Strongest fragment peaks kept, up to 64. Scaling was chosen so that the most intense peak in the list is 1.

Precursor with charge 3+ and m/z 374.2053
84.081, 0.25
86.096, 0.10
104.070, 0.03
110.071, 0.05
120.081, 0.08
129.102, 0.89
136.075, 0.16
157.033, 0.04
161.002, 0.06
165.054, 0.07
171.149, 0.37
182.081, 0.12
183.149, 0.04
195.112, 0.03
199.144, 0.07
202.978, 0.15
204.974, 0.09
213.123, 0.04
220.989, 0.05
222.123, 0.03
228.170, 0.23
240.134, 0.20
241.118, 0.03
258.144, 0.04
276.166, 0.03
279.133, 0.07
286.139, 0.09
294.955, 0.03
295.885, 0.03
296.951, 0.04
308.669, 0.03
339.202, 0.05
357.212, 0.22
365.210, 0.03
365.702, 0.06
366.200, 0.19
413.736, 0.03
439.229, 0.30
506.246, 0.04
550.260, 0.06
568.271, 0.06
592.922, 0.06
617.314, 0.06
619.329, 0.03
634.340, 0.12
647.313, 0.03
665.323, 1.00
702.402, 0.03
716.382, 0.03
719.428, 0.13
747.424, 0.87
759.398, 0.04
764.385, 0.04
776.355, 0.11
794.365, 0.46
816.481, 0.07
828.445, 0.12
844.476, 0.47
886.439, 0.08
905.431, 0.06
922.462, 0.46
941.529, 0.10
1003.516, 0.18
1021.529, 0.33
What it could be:
  VVKEPETRY: confident, 99%
Calculated mass: 1119.5924 Da
Error: +1.5 ppm
Share of listed intensity explained: 45%
Protein match: Lysine-rich nucleolar protein 1 (KNOP1, Q1ED39)
Species: Homo sapiens
Neutral mass: 1119.594 Da
Order not shown by the fragments: T7-R8
Peak labels: y5 (665.323) | y6 (794.365) | y7 (922.462) | a2 (171.149) | y8 (1021.529) | y3 (439.229) | immonium K-NH3 (84.081) | int. VKE (357.212) | y8-H2O (1003.516) | immonium Y (136.075) | y1 (182.081) | y6-H2O (776.355) | b2 (199.144) | y7-NH3 (905.431) | y4-H2O (550.260) | y4 (568.271) | int. VKE-H2O (339.202) | y5-H2O (647.313)

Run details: The study's record names Homo sapiens and Human immunodeficiency virus 1. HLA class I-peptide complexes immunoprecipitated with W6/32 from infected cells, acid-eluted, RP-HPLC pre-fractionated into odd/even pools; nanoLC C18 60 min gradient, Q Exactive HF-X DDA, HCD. The sample: strain: CD4.221-C*12:02; material: B lymphoblastoid cells; treatment: HIV-1 NL4-3 infection; genotype: virus wild type; time: 3 days post infection; extract: HLA class I peptides (W6/32 immunoprecipitation); fraction: odd fraction pool. The peptides were measured without protease digestion.